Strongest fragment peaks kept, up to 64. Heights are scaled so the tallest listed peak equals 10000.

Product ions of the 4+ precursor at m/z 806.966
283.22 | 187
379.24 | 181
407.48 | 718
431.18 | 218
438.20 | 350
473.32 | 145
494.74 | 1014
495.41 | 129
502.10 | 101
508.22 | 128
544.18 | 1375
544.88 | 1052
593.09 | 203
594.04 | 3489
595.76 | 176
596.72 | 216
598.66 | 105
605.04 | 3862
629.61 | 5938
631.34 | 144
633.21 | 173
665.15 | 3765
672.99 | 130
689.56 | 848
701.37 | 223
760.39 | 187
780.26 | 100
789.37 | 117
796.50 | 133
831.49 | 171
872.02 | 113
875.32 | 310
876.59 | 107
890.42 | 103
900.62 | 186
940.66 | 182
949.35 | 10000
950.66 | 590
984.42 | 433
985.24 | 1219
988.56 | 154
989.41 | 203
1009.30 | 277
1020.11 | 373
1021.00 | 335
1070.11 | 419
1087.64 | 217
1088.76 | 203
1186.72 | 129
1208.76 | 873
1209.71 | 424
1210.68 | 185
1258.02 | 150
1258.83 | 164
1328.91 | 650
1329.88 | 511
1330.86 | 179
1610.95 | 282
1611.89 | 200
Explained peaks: 431.18 (y3) | 701.37 (y6) | 1208.76 (y11) | 605.04 (y11(2+)) | 949.35 (y18(2+)) | 984.42 (y19(2+)) | 1020.11 (y20(2+)) | 875.32 (b6) | 494.74 (b7(2+)) | 1087.64 (b8) | 544.18 (b8(2+)) | 594.04 (b9(2+)) | 629.61 (b10(2+)) | 1328.91 (b11) | 665.15 (b11(2+)) | 1610.95 (b14) | 1009.30 (b18(2+)) | 950.66 (b17-18(2+)) | 1209.71 (y11 isotope) | 1329.88 (b11 isotope) | 1611.89 (b14 isotope)
Proposed peptide: [+229.1629]-NFELAALVVAAPGQPPLVPPSLLAQAQQR (very high, 99%)
Molecular formula: C145[13C]4H243N38[15N]O40; Backbone bonds with an ion: 10 of 28; Source protein: RING-type domain-containing protein (PAPYR_8103, A0ABQ8UDV8); Precursor neutral mass: 3223.835 Da

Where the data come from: The sample comes from Paratrimastix pyriformis. The sample: material: cells; tmt channels: differential centrifugation subcellular fractions (LOPIT). Enzymatic digestion was performed using trypsin. Measured on Orbitrap Fusion (CID). Low-resolution MS/MS; allow 0.5 m/z on fragment masses.